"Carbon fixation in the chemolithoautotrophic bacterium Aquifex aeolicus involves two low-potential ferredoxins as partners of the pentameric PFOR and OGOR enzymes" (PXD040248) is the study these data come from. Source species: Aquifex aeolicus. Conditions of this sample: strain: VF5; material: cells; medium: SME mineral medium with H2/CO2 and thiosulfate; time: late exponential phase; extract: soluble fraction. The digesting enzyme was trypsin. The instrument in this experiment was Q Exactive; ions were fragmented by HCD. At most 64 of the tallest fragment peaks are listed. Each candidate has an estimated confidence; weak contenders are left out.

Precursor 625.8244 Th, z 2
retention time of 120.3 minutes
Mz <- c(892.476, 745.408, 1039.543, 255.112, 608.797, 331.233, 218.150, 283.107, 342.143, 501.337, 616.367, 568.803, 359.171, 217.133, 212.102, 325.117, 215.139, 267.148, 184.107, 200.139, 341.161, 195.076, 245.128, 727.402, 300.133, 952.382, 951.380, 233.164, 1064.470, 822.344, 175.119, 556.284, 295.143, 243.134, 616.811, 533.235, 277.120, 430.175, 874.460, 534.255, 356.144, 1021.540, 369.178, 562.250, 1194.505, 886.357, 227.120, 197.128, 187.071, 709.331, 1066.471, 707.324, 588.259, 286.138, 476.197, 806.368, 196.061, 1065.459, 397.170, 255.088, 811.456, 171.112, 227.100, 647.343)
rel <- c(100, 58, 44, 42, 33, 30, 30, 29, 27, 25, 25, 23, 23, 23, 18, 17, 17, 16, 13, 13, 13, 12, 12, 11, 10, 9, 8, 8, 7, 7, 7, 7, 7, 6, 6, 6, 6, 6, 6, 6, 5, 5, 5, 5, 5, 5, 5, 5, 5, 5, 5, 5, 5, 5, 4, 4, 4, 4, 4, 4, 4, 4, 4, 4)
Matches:
1. NPFFEDGILAK	99%
Theoretical neutral mass: 1249.6343 Da; Matched intensity: 62%; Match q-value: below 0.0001; Protein match: Uncharacterized protein (aq_374, O66697); Neutral mass: 1249.634 Da; Order not shown by the fragments: G7-I8, A10-K11
Annotated peaks:
y2	218.150
y3	331.233
y5	501.337
y6	616.367
y7	745.408
y8	892.476
y9	1039.543
y10^2	568.803
b2	212.102
b3	359.171
y2-18	200.139
y7-18	727.402
y8-18	874.460
y9-18	1021.540
b2-17	195.076
b3-18	341.161
b3-17	342.143
a2	184.107
internal-GI	171.112
internal-PF-28	217.133
internal-PF	245.128
internal-FF-28	267.148
internal-FE	277.120
internal-DGI	286.138
internal-FF	295.143